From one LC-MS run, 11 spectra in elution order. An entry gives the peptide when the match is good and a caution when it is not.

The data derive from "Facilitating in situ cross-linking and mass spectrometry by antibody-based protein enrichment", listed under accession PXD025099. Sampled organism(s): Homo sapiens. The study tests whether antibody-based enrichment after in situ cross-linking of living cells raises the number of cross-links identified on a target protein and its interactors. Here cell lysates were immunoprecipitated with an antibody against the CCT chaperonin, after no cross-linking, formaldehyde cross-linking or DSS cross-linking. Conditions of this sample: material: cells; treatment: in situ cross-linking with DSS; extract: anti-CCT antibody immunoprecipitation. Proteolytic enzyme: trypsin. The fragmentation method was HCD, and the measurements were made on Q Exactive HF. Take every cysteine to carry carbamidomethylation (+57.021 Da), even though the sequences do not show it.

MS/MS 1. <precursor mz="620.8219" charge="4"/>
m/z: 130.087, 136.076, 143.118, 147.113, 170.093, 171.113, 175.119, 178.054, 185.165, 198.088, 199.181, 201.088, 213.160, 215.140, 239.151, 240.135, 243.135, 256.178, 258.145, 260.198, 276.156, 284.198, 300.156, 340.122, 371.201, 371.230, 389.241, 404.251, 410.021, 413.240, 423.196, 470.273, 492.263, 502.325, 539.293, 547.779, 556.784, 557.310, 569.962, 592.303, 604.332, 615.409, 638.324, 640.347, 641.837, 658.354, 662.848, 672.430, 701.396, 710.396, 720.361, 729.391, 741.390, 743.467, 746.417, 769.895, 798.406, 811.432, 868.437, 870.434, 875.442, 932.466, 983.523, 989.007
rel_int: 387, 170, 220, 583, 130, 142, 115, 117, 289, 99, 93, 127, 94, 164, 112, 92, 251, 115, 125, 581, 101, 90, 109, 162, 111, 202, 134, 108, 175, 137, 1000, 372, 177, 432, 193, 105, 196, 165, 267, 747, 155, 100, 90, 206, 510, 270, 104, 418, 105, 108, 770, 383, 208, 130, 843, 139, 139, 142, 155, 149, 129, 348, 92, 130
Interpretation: unassigned

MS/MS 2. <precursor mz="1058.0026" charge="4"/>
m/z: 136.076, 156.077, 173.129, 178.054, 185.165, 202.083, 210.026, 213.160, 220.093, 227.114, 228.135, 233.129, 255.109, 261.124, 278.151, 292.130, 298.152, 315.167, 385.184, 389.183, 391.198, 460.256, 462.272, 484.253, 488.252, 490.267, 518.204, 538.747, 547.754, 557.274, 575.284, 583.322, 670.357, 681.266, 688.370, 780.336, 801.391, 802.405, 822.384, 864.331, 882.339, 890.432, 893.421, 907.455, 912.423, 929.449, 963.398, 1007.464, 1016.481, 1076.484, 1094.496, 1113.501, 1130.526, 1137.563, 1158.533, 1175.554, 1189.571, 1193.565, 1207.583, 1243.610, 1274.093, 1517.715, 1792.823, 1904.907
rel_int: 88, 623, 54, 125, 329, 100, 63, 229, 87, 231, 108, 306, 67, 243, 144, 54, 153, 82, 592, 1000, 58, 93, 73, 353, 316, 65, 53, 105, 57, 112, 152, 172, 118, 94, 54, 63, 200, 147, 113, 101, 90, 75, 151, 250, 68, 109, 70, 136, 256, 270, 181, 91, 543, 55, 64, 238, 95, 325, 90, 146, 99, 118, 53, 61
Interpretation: NTSSETTMEEELGLVGATADDTEAELIRGICEMELLDGK as its M+1 isotope (tentative); N[Deamidated]TSSETTMEEELGLVGATADDTEAELIRGICEMELLDGK (speculative)
Either deamidation, or the instrument picked a heavier isotope.
Explained peaks, taking the likeliest candidate: 538.747 y9-H2O^2+ | 547.754 y9^2+ | 1076.484 y9-H2O | 1094.496 y9 | 1189.571 y21^2+ | 1207.583 y10

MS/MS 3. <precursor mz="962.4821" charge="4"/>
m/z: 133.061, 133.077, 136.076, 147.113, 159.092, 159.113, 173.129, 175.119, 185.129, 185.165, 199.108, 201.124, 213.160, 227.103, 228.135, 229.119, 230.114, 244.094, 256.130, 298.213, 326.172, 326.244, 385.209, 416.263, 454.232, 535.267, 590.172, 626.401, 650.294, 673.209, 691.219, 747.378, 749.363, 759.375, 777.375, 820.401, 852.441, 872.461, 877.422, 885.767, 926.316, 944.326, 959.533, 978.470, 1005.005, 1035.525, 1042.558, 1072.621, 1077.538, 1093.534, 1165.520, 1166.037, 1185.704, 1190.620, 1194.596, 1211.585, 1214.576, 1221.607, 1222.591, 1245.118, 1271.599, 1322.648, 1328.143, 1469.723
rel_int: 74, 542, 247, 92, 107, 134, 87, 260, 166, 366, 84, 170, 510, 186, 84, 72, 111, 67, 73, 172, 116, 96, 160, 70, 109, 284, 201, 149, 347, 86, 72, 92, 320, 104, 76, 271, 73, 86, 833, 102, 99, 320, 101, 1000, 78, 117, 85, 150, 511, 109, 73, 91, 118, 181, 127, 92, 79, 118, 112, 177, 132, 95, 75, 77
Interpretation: IVIPAHQAEILSCDWCKYNENLLVTGAVDCSLR as its M+2 isotope (firm)
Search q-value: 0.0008
Species: Homo sapiens
Order taken from the database: I1-V2, P4-E9, S12-E20, C30-L32
Explained peaks: 136.076 imm(Y) | 159.092 imm(W) | 173.129 int LS-CO | 175.119 y1 | 185.165 a2 | 201.124 int LS | 213.160 b2 | 228.135 int NL | 230.114 int TGA | 244.094 int NE | 326.244 b3 | 535.267 y4 | 650.294 y5 | 749.363 y6 | 820.401 y7 | 877.422 y8 | 885.767 b22^3+ | 959.533 b9 | 978.470 y9 | 1072.621 b10 | 1077.538 y10 | 1185.704 b11 | 1190.620 y11 | 1211.585 y31^3+ | 1214.576 b20^2+ | 1271.599 b21^2+ | 1328.143 b22^2+

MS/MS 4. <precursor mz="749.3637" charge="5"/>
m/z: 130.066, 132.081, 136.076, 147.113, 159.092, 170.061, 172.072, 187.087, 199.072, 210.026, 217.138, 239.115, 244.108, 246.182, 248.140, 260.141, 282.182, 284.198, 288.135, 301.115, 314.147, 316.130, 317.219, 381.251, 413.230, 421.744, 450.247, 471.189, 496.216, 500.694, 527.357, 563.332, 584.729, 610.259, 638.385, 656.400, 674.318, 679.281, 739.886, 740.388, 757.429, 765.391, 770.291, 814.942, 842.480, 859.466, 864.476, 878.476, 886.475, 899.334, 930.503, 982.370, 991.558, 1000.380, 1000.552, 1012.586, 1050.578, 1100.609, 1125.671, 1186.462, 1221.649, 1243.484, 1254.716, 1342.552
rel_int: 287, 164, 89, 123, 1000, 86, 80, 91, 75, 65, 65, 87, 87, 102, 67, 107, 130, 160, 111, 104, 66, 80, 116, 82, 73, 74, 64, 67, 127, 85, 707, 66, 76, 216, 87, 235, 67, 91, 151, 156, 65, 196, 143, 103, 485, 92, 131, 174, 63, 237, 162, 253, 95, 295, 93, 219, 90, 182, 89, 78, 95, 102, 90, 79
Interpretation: HTQENCETWGVN[Deamidated]GETGTLVDMKELGIWEPLAVK (fair); HTQENCETWGVNGETGTLVDMKELGIWEPLAVK as its M+1 isotope (speculative)
Either deamidation, or the instrument picked a heavier isotope.
Species: Homo sapiens
Explained peaks, taking the likeliest candidate: 147.113 y1 | 159.092 imm(W) | 239.115 b2 | 244.108 int WG | 246.182 y2 | 260.141 int MK | 282.182 int PLA | 284.198 int LGI | 288.135 int TW | 316.130 int WE | 317.219 y3 | 381.251 int PLAV | 413.230 y7-NH3^2+ | 421.744 y7^2+ | 496.216 b4 | 500.694 b8^2+ | 527.357 y5 | 584.729 b9-H2O^2+ | 610.259 b5 | 638.385 y6-H2O | 656.400 y6 | 757.429 y13^2+ | 770.291 b6 | 814.942 y14^2+ | 842.480 y7 | 864.476 y15^2+ | 899.334 b7 | 982.370 b8-H2O | 1000.380 b8 | 1012.586 y9 | 1050.578 y19^2+ | 1125.671 y10 | 1186.462 b9 | 1243.484 b10 | 1254.716 y11 | 1342.552 b11

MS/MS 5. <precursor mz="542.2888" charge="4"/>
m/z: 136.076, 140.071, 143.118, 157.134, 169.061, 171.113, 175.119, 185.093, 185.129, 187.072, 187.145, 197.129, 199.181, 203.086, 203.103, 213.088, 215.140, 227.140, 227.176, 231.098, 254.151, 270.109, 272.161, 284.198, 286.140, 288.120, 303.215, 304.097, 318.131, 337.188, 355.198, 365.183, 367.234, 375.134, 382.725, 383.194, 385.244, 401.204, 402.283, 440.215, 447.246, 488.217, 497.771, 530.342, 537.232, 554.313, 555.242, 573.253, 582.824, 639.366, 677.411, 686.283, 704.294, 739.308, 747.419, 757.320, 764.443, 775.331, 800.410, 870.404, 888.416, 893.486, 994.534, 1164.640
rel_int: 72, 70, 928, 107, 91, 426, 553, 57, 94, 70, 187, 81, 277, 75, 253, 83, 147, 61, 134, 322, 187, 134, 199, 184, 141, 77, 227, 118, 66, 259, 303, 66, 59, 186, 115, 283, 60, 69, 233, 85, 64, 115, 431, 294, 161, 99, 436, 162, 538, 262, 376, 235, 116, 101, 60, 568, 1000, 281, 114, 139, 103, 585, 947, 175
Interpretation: EGTIGDMAILGITESFQVKR as its M+1 isotope (firm)
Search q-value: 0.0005
Species: Homo sapiens
Order taken from the database: E1-G2, G5-D6
Explained peaks: 143.118 int IG-CO | 157.134 int AI-CO | 169.061 b2-H2O | 171.113 int IG | 175.119 y1 | 185.129 int AI | 187.072 b2 | 187.145 int TI-CO | 197.129 int TI-H2O | 199.181 int IL-CO | 203.086 int MA | 203.103 int TE-CO | 213.088 int TE-H2O | 215.140 int TI | 227.176 int IL | 231.098 int TE | 254.151 int GTI-H2O | 270.109 b3-H2O | 272.161 int GTI | 284.198 int ILG | 286.140 int IGD | 288.120 b3 | 303.215 y2 | 304.097 int GDM | 318.131 int TES | 375.134 int GDMA | 382.725 y6^2+ | 383.194 b4-H2O | 385.244 int LGIT | 401.204 b4 | 402.283 y3 | 440.215 b5-H2O | 447.246 y7^2+ | 497.771 y8^2+ | 530.342 y4 | 554.313 y9^2+ | 555.242 b6-H2O | 573.253 b6 | 582.824 y10^2+ | 639.366 y11^2+ | 677.411 y5 | 686.283 b7-H2O | 704.294 b7 | 747.419 y6-NH3 | 757.320 b8-H2O | 764.443 y6 | 775.331 b8 | 870.404 b9-H2O | 888.416 b9 | 893.486 y7 | 994.534 y8 | 1164.640 y10

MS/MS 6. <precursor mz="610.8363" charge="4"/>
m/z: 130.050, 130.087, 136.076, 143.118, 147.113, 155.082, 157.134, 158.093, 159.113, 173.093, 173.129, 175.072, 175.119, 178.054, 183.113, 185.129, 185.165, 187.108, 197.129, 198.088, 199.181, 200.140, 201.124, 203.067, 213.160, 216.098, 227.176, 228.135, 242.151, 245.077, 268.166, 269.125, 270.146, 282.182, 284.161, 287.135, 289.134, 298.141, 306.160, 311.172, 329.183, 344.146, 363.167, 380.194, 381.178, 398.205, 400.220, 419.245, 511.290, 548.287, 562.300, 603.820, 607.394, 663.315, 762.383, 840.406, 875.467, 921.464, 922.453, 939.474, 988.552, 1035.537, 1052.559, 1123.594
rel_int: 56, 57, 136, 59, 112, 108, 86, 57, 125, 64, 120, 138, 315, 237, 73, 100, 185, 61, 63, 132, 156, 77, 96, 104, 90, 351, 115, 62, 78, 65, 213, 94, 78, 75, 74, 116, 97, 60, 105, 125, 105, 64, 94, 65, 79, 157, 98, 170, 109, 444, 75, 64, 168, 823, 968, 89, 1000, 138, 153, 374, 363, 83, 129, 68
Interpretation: QLLHSCTVIATNILLVDEIMR as its M+1 isotope (firm)
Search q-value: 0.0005
Order taken from the database: Q1-L2, L3-T7, T11-I13
Explained peaks: 155.082 int AT-H2O | 157.134 int IA-CO | 158.093 y1-NH3 | 173.093 int AT | 173.129 int TV-CO | 175.119 y1 | 183.113 int TV-H2O | 185.129 int IA | 185.165 int VI-CO | 198.088 int TN-H2O | 199.181 int LL-CO | 200.140 int NI-CO | 201.124 int TV | 213.160 int VI | 216.098 int TN | 227.176 int LL | 228.135 int NI | 242.151 b2 | 245.077 int DE | 269.125 int ATN-H2O | 287.135 int ATN | 289.134 y2-NH3 | 306.160 y2 | 311.172 int TNI-H2O | 329.183 int TNI | 344.146 int VDE | 400.220 int IATN | 419.245 y3 | 548.287 y4 | 562.300 b10^2+ | 603.820 b11-H2O^2+ | 663.315 y5 | 762.383 y6 | 840.406 b7 | 875.467 y7 | 921.464 b8-H2O | 922.453 b8-NH3 | 939.474 b8 | 988.552 y8 | 1035.537 b9-NH3 | 1052.559 b9 | 1123.594 b10

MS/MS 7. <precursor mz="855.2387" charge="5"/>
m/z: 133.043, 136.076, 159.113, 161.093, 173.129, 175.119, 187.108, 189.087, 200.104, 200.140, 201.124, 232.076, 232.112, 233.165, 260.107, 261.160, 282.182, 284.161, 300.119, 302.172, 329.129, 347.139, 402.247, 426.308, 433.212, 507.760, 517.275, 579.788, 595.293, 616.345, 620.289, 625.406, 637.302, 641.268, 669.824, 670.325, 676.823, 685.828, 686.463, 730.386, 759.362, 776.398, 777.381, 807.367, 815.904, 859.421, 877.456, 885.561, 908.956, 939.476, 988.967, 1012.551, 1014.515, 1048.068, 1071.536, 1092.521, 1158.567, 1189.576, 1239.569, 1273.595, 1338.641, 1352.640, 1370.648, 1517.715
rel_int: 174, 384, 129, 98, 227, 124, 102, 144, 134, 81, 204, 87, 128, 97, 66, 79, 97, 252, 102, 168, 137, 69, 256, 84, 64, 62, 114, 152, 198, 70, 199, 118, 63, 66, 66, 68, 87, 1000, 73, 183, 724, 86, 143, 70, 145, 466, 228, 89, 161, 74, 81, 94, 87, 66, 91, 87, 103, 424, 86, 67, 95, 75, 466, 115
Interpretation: TSIMSKQYGNEVFLAKLIAQACVSIFPDSGHFNVDNIR as its M+2 isotope (firm)
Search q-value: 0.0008
Species: Homo sapiens
Order taken from the database: T1-S2, S5-Q7, Y8-E11, F13-I18, Q20-A21, N36-I37
Explained peaks: 133.043 imm(C(cam)) | 136.076 imm(Y) | 159.113 int VS-CO | 161.093 a2 | 173.129 int SI-CO | 175.119 y1 | 187.108 int VS | 189.087 b2 | 200.104 int AQ | 200.140 int AK | 201.124 int SI | 232.076 int AC | 232.112 int CV-CO | 233.165 int FL-CO | 260.107 int CV | 261.160 int FL | 284.161 b3-H2O | 300.119 int PDS | 302.172 b3 | 329.129 int CVS-H2O | 347.139 int CVS | 402.247 y3 | 426.308 int LAKL | 433.212 b4 | 507.760 y8^2+ | 517.275 y4 | 579.788 y10^2+ | 616.345 y5 | 620.289 b11^2+ | 637.302 y11^2+ | 641.268 int PDSGHF | 669.824 b12^2+ | 670.325 b12^2+ iso1 | 676.823 y12-H2O^2+ | 685.828 y12^2+ | 730.386 y6 | 759.362 y13^2+ | 776.398 b7 | 815.904 y14^2+ | 859.421 y15^2+ | 877.456 y7 | 908.956 y16^2+ | 988.967 y17^2+ | 1012.551 b18^2+ | 1014.515 y8 | 1048.068 b19^2+ | 1071.536 y9 | 1092.521 b10-H2O | 1158.567 y10 | 1239.569 b11 | 1273.595 y11 | 1338.641 b12 | 1352.640 y12-H2O | 1370.648 y12 | 1517.715 y13

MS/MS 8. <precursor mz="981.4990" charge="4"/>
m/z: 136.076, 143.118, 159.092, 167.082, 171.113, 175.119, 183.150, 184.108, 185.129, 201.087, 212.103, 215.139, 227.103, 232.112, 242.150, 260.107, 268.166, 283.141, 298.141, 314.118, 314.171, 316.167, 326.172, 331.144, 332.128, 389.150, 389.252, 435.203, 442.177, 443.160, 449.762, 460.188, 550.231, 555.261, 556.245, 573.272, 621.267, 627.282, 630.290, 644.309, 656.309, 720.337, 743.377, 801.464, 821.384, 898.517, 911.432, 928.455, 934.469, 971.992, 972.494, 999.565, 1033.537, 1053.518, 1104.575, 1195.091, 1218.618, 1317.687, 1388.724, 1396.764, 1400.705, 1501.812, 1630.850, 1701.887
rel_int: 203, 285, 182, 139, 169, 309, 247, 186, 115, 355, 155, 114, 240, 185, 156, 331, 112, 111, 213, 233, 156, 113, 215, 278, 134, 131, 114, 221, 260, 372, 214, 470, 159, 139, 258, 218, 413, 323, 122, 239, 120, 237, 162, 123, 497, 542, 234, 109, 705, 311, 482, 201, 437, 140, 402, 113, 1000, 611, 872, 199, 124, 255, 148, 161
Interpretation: QLVSCLESFVNQEDSASSNPFALPNSVTPPLPTFAR as its M+3 isotope (tentative)
Explained peaks: 175.119 y1 | 242.150 b2 | 449.762 y8^2+ | 801.464 y7 | 898.517 y8 | 999.565 y9 | 1396.764 y13

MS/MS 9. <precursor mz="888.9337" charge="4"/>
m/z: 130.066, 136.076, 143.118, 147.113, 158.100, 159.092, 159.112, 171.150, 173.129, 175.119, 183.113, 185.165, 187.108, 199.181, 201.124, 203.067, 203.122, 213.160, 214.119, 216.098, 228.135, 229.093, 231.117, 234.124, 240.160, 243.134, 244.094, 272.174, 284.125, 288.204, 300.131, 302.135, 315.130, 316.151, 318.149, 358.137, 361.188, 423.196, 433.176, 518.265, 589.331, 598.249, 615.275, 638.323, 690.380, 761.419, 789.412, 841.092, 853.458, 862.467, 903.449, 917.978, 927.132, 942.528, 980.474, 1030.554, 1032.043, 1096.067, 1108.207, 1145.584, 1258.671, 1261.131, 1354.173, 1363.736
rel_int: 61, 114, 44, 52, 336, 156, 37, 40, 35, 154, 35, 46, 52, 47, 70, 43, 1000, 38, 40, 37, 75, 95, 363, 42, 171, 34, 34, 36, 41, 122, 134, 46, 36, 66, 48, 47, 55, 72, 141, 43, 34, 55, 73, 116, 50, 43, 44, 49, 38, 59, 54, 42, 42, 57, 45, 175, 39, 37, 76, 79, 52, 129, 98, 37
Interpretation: MVSDINNAWGCLEQVEKGYEEWLLNEIRR as its M+1 isotope (fair); MVSDIN[Deamidated]NAWGCLEQVEKGYEEWLLNEIRR (speculative)
Either deamidation, or the instrument picked a heavier isotope.
Species: Homo sapiens
Explained peaks, taking the likeliest candidate: 136.076 imm(Y) | 159.092 imm(W) | 159.112 int VS-CO | 175.119 y1 | 187.108 int VS | 203.067 int SD | 203.122 a2 | 216.098 int NE-CO | 228.135 int IN | 229.093 int NN | 231.117 b2 | 243.134 int LE | 244.094 int NE | 284.125 int VSD-H2O | 300.131 int NNA | 302.135 int VSD | 316.151 int SDI | 318.149 b3 | 433.176 b4 | 789.412 y12^2+ | 841.092 y20^3+ | 853.458 y13^2+ | 917.978 y14^2+ | 1096.067 y17^2+ | 1261.131 y20^2+ | 1354.173 y21^2+

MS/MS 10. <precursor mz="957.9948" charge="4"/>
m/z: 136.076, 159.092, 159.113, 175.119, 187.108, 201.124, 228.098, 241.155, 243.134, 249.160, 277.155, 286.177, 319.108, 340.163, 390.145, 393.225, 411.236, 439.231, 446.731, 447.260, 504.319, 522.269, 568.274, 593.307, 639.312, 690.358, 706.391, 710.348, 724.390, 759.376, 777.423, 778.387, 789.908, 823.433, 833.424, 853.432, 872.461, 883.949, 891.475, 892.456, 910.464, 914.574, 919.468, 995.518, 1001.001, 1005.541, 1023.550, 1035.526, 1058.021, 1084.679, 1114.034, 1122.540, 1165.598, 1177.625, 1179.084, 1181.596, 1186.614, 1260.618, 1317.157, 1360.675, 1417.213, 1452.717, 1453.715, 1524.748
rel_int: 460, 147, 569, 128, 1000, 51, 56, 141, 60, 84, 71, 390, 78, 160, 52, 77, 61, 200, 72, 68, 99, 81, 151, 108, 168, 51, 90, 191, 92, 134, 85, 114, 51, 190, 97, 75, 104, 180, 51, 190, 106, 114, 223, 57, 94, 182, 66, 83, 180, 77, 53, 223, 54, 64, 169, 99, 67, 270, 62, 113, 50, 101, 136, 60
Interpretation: SVVPGGGAVEAALSIYLENYATSMGSREQLAIAEFAR as its M+1 isotope (firm)
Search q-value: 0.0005
Species: Homo sapiens
Order taken from the database: S1-V2, P4-V9, E10-A12, M24-L30, F35-A36
Explained peaks: 136.076 imm(Y) | 159.113 a2 | 175.119 y1 | 187.108 b2 | 201.124 int LS | 243.134 int LE | 249.160 int IY-CO | 277.155 int IY | 286.177 b3 | 340.163 int PGGGA | 393.225 y3 | 439.231 int PGGGAV | 522.269 y4 | 593.307 y5 | 706.391 y6 | 777.423 y7 | 789.908 y14^2+ | 833.424 y15^2+ | 883.949 y16^2+ | 910.464 y17-H2O^2+ | 919.468 y17^2+ | 995.518 b12 | 1001.001 y18^2+ | 1035.526 y28^3+ | 1058.021 y19^2+ | 1114.034 y20-NH3^2+ | 1122.540 y20^2+ | 1177.625 b14-H2O | 1179.084 y21^2+ | 1181.596 y34^3+ | 1260.618 y22^2+ | 1317.157 y23^2+ | 1360.675 y24^2+ | 1417.213 y25^2+

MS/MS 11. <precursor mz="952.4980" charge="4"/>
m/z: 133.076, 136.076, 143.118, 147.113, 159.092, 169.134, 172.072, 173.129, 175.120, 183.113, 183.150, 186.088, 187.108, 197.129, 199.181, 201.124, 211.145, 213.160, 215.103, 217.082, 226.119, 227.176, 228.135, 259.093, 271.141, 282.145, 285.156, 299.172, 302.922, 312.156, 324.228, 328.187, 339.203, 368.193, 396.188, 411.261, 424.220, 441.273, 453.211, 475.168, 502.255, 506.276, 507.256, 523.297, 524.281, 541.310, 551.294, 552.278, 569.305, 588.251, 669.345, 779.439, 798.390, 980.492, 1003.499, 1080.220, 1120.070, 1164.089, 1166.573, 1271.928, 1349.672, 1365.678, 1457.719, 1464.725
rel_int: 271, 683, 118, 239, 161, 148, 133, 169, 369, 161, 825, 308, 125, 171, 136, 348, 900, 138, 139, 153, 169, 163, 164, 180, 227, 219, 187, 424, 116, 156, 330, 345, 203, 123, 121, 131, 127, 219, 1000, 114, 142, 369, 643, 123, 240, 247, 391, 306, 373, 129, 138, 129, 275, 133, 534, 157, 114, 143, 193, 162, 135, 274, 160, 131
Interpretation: QGLNGVPILSEEELSLLDEFYKLVDPERDMSLR as its M+2 isotope (good)
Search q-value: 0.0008
Species: Homo sapiens
Order taken from the database: Q1-G2, N4-V6, P7-I8, L9-S15, L16-D25, P26-D29, M30-L32
Explained peaks: 136.076 imm(Y) | 175.120 y1 | 186.088 b2 | 271.141 int NGV | 282.145 b3-NH3 | 285.156 int GLN | 299.172 b3 | 312.156 int VDP | 324.228 int PIL | 328.187 int LVD | 368.193 int NGVP | 396.188 b4-NH3 | 411.261 int PILS | 453.211 b5-NH3 | 475.168 int SEEE | 502.255 y8^2+ | 506.276 y4 | 541.310 a6 | 551.294 b6-H2O | 552.278 b6-NH3 | 569.305 b6 | 669.345 int PILSEE | 779.439 b8 | 1003.499 y8 | 1120.070 y18^2+ | 1349.672 b13-NH3